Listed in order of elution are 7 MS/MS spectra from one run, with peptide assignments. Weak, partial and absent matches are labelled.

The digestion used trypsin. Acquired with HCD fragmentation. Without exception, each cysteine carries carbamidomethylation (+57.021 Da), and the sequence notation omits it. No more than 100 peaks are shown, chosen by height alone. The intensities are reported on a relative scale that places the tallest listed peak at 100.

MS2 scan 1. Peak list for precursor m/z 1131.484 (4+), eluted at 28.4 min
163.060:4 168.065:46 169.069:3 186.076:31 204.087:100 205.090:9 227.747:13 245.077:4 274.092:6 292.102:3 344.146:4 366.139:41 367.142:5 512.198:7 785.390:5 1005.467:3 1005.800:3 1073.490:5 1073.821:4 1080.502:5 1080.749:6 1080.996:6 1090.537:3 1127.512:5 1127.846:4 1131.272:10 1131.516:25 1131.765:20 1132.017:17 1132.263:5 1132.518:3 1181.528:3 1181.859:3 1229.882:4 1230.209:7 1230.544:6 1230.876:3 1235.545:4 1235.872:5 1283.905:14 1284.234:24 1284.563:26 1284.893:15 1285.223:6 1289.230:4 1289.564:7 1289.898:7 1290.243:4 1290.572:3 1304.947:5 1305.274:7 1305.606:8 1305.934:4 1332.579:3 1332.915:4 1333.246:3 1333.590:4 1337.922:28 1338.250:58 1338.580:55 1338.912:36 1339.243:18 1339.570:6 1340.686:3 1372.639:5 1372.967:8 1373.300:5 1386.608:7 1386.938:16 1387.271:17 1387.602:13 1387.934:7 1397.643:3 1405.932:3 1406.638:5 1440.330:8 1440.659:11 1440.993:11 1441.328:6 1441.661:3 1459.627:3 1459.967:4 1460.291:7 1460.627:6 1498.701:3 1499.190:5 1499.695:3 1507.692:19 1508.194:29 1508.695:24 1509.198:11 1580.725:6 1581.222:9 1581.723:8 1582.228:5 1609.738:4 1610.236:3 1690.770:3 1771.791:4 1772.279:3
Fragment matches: 245.08 -> b2 +ED, 344.15 -> b3 +V, 1459.63 -> b12, 168.07 -> oxonium HexNAc-2H2O, 186.08 -> oxonium HexNAc-H2O, 204.09 -> oxonium HexNAc, 366.14 -> oxonium HexHexNAc, 512.20 -> oxonium HexHexNAcFuc, 1005.47 -> Y1+++, 1507.69 -> Y1++, 1580.73 -> Y1+Fuc++, 169.07 -> oxonium HexNAc-2H2O M+1, 205.09 -> oxonium HexNAc M+1, 367.14 -> oxonium HexHexNAc M+1, 1005.80 -> Y1+++ M+1, 1508.19 -> Y1++ M+1, 1508.70 -> Y1++ M+2, 1509.20 -> Y1++ M+3, 1581.22 -> Y1+Fuc++ M+1, 1581.72 -> Y1+Fuc++ M+2, 1582.23 -> Y1+Fuc++ M+3
Proposed peptide: EDVVFTCQVEHDSQPAITENHTVR plus an N-glycan near 1712 Da; its composition is open
Posterior probability: 90%

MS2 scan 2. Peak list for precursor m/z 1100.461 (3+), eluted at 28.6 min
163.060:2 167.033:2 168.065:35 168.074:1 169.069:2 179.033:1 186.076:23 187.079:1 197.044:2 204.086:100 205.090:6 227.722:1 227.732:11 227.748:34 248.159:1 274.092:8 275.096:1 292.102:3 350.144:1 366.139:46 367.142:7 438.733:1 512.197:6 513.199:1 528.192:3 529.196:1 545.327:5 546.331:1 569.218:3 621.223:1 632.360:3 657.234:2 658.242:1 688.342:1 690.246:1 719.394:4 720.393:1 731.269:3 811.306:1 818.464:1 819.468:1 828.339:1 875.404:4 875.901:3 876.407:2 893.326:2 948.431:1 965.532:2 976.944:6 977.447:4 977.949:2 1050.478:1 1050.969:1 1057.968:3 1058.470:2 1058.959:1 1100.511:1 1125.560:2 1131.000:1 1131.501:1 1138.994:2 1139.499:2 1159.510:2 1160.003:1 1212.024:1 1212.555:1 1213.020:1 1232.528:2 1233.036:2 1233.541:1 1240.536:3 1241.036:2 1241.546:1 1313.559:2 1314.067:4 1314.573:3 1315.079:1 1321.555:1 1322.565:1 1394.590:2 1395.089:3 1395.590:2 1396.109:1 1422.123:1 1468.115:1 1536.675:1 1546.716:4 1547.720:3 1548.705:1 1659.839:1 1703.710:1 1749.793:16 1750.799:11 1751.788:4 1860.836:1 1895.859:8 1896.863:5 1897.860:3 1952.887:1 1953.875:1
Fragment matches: 248.16 -> y2 +TK, 545.33 -> y5 +PSI, 632.36 -> y6 +S, 719.39 -> y7 +S, 818.46 -> y8 +V, 965.53 -> y9 +F, 1125.56 -> y10 +C, 811.31 -> b7-NH3, 168.07 -> oxonium HexNAc-2H2O, 186.08 -> oxonium HexNAc-H2O, 204.09 -> oxonium HexNAc, 366.14 -> oxonium HexHexNAc, 512.20 -> oxonium HexHexNAcFuc, 528.19 -> oxonium Hex2HexNAc, 875.40 -> Y1++, 976.94 -> Y2++, 1057.97 -> Y3++, 1138.99 -> Y4++, 1546.72 -> Y0, 1749.79 -> Y1, 1895.86 -> Y1+Fuc, 1952.89 -> Y2, 169.07 -> oxonium HexNAc-2H2O M+1, 187.08 -> oxonium HexNAc-H2O M+1, 205.09 -> oxonium HexNAc M+1, 367.14 -> oxonium HexHexNAc M+1, 513.20 -> oxonium HexHexNAcFuc M+1, 529.20 -> oxonium Hex2HexNAc M+1, 546.33 -> y5 M+1, 720.39 -> y7 M+1, 819.47 -> y8 M+1, 875.90 -> Y1++ M+1, 876.41 -> Y1++ M+2, 977.45 -> Y2++ M+1, 977.95 -> Y2++ M+2, 1058.47 -> Y3++ M+1, 1139.50 -> Y4++ M+1, 1547.72 -> Y0 M+1, 1750.80 -> Y1 M+1, 1896.86 -> Y1+Fuc M+1, 1897.86 -> Y1+Fuc M+2, 1953.88 -> Y2 M+1
Proposed peptide: GNYSCFVSSPSITK plus an N-glycan near 1753 Da; its composition is open
Posterior probability: 90%

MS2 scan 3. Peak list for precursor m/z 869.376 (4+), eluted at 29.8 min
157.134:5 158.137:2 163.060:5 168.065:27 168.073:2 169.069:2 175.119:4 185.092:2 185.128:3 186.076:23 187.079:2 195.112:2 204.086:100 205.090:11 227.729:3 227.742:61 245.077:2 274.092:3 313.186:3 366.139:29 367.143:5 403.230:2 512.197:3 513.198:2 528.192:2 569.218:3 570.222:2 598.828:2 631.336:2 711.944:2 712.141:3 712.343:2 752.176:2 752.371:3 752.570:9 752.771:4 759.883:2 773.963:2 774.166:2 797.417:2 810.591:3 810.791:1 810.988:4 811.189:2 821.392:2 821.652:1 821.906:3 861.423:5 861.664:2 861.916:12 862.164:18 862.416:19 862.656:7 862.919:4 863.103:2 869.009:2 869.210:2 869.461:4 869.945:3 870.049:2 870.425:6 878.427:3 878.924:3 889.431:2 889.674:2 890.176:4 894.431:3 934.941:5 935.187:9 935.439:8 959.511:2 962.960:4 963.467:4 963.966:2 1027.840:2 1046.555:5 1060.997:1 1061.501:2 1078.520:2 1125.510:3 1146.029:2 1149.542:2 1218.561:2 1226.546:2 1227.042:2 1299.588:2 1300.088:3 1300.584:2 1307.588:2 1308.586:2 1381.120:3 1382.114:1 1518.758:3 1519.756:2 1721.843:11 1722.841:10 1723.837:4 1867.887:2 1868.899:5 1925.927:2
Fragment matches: 175.12 -> y1 +R, 403.23 -> y3 +LD, 631.34 -> y5 +EV, 959.51 -> y8 +QSI, 1046.56 -> y9 +S, 168.07 -> oxonium HexNAc-2H2O, 186.08 -> oxonium HexNAc-H2O, 204.09 -> oxonium HexNAc, 366.14 -> oxonium HexHexNAc, 512.20 -> oxonium HexHexNAcFuc, 528.19 -> oxonium Hex2HexNAc, 759.88 -> Y0++, 861.42 -> Y1++, 962.96 -> Y2++, 1518.76 -> Y0, 1721.84 -> Y1, 1867.89 -> Y1+Fuc, 169.07 -> oxonium HexNAc-2H2O M+1, 187.08 -> oxonium HexNAc-H2O M+1, 205.09 -> oxonium HexNAc M+1, 367.14 -> oxonium HexHexNAc M+1, 513.20 -> oxonium HexHexNAcFuc M+1, 963.47 -> Y2++ M+1, 963.97 -> Y2++ M+2, 1519.76 -> Y0 M+1, 1722.84 -> Y1 M+1, 1723.84 -> Y1 M+2, 1868.90 -> Y1+Fuc M+1
Proposed peptide: VQNMSQSIEVLDR, glycosylated (about 1956 Da of glycan, composition uncertain)
Posterior probability: 90%

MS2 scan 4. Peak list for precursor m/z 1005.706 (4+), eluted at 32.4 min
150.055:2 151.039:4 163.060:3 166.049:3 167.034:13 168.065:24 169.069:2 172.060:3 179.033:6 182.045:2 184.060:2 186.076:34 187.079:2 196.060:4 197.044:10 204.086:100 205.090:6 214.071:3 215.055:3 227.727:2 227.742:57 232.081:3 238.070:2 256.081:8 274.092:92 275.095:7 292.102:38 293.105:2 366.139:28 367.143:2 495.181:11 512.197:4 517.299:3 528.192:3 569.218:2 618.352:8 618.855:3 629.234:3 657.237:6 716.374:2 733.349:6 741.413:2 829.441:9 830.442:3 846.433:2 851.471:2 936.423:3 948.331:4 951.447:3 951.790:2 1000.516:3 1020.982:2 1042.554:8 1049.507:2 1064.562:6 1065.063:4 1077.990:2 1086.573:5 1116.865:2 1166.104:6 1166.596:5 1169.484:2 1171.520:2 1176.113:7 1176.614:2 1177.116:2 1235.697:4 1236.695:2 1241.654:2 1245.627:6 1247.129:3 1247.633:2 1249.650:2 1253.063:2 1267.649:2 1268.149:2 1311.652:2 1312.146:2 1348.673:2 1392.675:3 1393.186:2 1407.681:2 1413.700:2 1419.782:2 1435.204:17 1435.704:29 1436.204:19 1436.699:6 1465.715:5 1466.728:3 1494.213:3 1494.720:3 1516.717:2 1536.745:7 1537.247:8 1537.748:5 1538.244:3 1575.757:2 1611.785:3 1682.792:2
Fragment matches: nothing assigned
Proposed peptide: no reliable match

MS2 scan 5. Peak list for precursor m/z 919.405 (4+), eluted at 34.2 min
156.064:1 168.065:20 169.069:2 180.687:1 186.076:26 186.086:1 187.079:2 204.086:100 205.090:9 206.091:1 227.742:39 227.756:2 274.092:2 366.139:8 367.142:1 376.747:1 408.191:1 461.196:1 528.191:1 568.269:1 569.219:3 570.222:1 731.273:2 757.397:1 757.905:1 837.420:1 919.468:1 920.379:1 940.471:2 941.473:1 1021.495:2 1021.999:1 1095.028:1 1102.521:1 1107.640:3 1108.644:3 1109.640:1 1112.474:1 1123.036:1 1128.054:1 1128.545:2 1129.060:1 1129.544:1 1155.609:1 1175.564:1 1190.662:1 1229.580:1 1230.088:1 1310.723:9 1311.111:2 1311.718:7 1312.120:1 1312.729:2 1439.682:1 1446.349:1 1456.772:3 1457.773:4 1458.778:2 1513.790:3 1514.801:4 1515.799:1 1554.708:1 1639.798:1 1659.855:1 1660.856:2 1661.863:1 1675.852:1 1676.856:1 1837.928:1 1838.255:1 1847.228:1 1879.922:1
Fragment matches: nothing assigned
Proposed peptide: unassigned

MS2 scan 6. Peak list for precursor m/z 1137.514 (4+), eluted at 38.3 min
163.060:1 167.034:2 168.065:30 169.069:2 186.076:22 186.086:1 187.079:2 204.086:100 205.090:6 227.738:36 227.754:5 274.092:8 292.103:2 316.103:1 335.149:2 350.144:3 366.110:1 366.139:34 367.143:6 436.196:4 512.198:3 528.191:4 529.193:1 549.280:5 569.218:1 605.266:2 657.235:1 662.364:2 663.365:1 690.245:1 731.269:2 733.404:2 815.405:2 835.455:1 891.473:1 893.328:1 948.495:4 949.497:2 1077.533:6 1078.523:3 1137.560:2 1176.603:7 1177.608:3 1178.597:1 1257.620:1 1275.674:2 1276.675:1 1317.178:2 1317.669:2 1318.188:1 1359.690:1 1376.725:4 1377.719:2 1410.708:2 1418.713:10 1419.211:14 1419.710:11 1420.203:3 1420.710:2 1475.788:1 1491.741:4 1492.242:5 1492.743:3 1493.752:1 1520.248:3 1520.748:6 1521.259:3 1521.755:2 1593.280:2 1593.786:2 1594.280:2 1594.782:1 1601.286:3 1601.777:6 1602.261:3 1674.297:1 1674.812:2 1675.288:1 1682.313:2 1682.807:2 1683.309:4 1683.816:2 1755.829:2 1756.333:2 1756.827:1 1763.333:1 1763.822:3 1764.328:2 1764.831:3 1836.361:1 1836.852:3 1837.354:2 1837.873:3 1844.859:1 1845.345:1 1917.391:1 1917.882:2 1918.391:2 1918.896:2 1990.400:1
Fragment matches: 335.15 -> y2 +CR, 436.20 -> y3 +T, 549.28 -> y4 +L, 662.36 -> y5 +I, 733.40 -> y6 +A, 891.47 -> y8 +GT, 948.50 -> y9 +G, 1077.53 -> y10 +E, 1176.60 -> y11 +V, 1275.67 -> y12 +V, 1376.73 -> y13 +T, 605.27 -> b6, 815.41 -> b8 +PL, 1257.62 -> b12, 1359.69 -> y13-NH3, 168.07 -> oxonium HexNAc-2H2O, 186.08 -> oxonium HexNAc-H2O, 204.09 -> oxonium HexNAc, 274.09 -> oxonium NeuAc-H2O, 292.10 -> oxonium NeuAc, 366.14 -> oxonium HexHexNAc, 528.19 -> oxonium Hex2HexNAc, 657.24 -> oxonium HexHexNAcNeuAc, 1317.18 -> Y0++, 1418.71 -> Y1++, 1520.25 -> Y2++, 1601.29 -> Y3++, 1682.31 -> Y4++, 1763.33 -> Y5++, 186.09 -> QG internal, 169.07 -> oxonium HexNAc-2H2O M+1, 187.08 -> oxonium HexNAc-H2O M+1, 205.09 -> oxonium HexNAc M+1, 367.14 -> oxonium HexHexNAc M+1, 529.19 -> oxonium Hex2HexNAc M+1, 663.37 -> y5 M+1, 949.50 -> y9 M+1, 1177.61 -> y11 M+1, 1276.68 -> y12 M+1, 1317.67 -> Y0++ M+1, 1377.72 -> y13 M+1, 1419.21 -> Y1++ M+1, 1419.71 -> Y1++ M+2, 1420.20 -> Y1++ M+3, 1520.75 -> Y2++ M+1, 1521.26 -> Y2++ M+2, 1521.76 -> Y2++ M+3, 1601.78 -> Y3++ M+1, 1682.81 -> Y4++ M+1, 1683.31 -> Y4++ M+2, 1683.82 -> Y4++ M+3, 1763.82 -> Y5++ M+1, 1764.33 -> Y5++ M+2, 1764.83 -> Y5++ M+3
Proposed peptide: GSQGQFPLTQNVTVVEGGTAILTCR plus an N-glycan near 1914 Da; its composition is open
Posterior probability: 90%

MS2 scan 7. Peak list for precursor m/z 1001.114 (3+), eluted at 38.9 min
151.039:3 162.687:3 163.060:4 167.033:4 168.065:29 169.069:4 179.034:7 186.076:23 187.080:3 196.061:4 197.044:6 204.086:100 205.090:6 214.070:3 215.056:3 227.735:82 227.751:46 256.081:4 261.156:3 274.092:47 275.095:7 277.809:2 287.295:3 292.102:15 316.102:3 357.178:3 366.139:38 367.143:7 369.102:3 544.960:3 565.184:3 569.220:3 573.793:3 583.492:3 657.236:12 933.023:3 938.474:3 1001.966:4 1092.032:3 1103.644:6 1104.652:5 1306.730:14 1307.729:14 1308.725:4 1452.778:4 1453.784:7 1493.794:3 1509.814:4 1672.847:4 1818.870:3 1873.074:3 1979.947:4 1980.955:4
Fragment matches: 261.16 -> y2 +NK, 357.18 -> b3 +ELN, 168.07 -> oxonium HexNAc-2H2O, 186.08 -> oxonium HexNAc-H2O, 204.09 -> oxonium HexNAc, 274.09 -> oxonium NeuAc-H2O, 292.10 -> oxonium NeuAc, 366.14 -> oxonium HexHexNAc, 657.24 -> oxonium HexHexNAcNeuAc, 1103.64 -> Y0, 1306.73 -> Y1, 1452.78 -> Y1+Fuc, 1509.81 -> Y2, 169.07 -> oxonium HexNAc-2H2O M+1, 187.08 -> oxonium HexNAc-H2O M+1, 205.09 -> oxonium HexNAc M+1, 275.10 -> oxonium NeuAc-H2O M+1, 367.14 -> oxonium HexHexNAc M+1, 1104.65 -> Y0 M+1, 1307.73 -> Y1 M+1, 1308.73 -> Y1 M+2, 1453.78 -> Y1+Fuc M+1
Proposed peptide: ELNILFLN[Glycan:HexNAc4Hex4Fuc1NeuAc1]K
Posterior probability: 90%
Cleavages seen: 2 of 8